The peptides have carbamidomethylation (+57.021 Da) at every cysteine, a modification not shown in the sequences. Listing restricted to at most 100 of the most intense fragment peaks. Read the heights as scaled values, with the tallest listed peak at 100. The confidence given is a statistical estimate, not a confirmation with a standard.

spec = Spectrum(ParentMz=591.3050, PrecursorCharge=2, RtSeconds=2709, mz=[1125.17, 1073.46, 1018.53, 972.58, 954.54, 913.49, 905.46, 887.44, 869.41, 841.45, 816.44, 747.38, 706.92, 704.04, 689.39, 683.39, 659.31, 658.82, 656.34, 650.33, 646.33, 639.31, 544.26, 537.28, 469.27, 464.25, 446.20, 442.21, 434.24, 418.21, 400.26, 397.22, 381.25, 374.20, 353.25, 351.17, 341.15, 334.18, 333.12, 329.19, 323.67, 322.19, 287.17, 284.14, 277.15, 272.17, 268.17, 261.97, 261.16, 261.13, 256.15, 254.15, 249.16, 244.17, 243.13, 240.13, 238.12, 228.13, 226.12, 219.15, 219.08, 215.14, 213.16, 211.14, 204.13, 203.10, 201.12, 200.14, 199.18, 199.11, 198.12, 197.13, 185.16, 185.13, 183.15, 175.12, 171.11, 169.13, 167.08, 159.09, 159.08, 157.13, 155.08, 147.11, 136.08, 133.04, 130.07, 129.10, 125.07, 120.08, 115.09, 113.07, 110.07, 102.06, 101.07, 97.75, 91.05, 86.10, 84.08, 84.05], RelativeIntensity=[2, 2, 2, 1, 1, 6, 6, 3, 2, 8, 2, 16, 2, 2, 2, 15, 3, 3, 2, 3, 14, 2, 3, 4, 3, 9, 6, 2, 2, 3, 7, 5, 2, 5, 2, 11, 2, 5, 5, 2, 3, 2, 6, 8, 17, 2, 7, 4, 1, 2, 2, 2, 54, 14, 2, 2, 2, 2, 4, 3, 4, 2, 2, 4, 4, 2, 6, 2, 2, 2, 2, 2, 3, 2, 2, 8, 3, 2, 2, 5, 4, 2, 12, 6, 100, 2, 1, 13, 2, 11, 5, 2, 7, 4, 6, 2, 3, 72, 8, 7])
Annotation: 147.11 -> y1 | 204.13 -> y2 | 351.17 -> y3 | 464.25 -> y4 | 650.33 -> y5 | 747.38 -> y6 | 374.20 -> y6 2+ | 905.46 -> y8 | 1018.53 -> y9 | 277.15 -> b2 | 334.18 -> b3 | 129.10 -> y1-H2O | 287.17 -> y3-CH4SO | 400.26 -> y4-CH4SO | 683.39 -> y6-CH4SO | 841.45 -> y8-CH4SO | 887.44 -> y8-H2O | 954.54 -> y9-CH4SO | 249.16 -> a2 | 159.08 -> int. GT | 171.11 -> int. LG | 199.11 -> int. TP | 256.15 -> int. PW-CO | 261.13 -> int. LM(ox) | 284.14 -> int. PW | 397.22 -> int. PWL | 442.21 -> int. GTPW | 544.26 -> int. PWLM(ox) | 84.08 -> imm. K-NH3 | 86.10 -> imm. L/I | 136.08 -> imm. Y | 159.09 -> imm. W
Putative peptide: YLGTPWLM(ox)GK
Match probability: 99%
PTMs: oxidation on M8
Molecular formula: C56H84N12O14S
Calculated monoisotopic mass: 1180.5951 Da
Precursor error: +0.3 ppm
Matched intensity: 64%
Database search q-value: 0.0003
Measured neutral mass: 1180.595 Da
Order taken from the database: none

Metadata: Source species: Canis lupus familiaris. Experimental condition: strain: adipose-derived mesenchymal stem cells; material: secretome (conditioned culture medium); health: healthy donor; medium: serum-free DMEM low glucose, 48 h; extract: TCA/deoxycholate protein precipitation, trypsin digest. Digest: trypsin. Tandem mass spectra were obtained on Q Exactive Plus.